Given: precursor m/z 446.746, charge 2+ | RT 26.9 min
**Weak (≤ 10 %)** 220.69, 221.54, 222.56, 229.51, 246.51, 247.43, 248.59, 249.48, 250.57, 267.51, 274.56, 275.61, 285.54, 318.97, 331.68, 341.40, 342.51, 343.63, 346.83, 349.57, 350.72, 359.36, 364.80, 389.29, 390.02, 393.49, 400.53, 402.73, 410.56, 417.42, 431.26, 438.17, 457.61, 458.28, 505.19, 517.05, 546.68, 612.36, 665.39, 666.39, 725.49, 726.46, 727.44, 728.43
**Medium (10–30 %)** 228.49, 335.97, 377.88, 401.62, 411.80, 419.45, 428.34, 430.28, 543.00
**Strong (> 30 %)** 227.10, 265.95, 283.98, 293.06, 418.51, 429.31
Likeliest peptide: unassigned

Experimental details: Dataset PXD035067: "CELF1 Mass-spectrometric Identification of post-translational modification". Organism(s): Homo sapiens. Recorded for this sample: strain: MCF-10A; material: cells, GFP-CELF1 immunoprecipitate gel band; genotype: overexpression of GFP-tagged wild-type CELF1; extract: chymotrypsin digest. The peptides result from digestion with chymotrypsin. The spectra come from Orbitrap Fusion Lumos, and fragmentation was by CID. Expect fragment mass errors of up to 0.5 m/z.